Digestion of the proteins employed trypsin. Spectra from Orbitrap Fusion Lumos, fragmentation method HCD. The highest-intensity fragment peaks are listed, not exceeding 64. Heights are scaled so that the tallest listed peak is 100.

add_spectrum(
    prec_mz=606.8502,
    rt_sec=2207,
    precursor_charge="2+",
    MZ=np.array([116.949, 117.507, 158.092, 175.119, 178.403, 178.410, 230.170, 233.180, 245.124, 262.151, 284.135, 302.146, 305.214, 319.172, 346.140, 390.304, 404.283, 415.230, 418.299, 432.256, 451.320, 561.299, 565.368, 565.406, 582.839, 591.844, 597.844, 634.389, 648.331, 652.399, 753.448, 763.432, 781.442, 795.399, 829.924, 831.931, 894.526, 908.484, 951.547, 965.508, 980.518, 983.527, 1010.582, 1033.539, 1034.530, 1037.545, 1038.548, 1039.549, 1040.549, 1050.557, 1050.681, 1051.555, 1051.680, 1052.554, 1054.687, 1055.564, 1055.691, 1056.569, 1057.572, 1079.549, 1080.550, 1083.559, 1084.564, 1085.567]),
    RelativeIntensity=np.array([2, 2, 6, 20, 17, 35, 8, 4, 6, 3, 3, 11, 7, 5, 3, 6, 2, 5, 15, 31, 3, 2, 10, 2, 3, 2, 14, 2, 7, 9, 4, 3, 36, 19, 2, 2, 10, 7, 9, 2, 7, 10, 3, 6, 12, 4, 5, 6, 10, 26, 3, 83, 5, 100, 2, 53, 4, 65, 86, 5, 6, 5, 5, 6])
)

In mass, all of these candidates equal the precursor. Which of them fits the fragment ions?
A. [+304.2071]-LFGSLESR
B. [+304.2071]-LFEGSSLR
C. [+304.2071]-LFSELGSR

C

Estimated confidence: 0.99
Fragment assignments:
* 158.092 = y1-NH3
* 175.119 = y1
* 245.124 = y2-NH3
* 262.151 = y2
* 302.146 = y3-NH3
* 305.214 = intact tag
* 319.172 = y3
* 390.304 = a1
* 415.230 = y4-NH3
* 418.299 = b1
* 432.256 = y4
* 561.299 = y5
* 565.368 = b2
* 597.844 = precursor-H2O++
* 634.389 = b3-H2O
* 648.331 = y6
* 652.399 = b3
* 753.448 = a4
* 763.432 = b4-H2O
* 781.442 = b4
* 795.399 = y7
* 894.526 = b5
* 951.547 = b6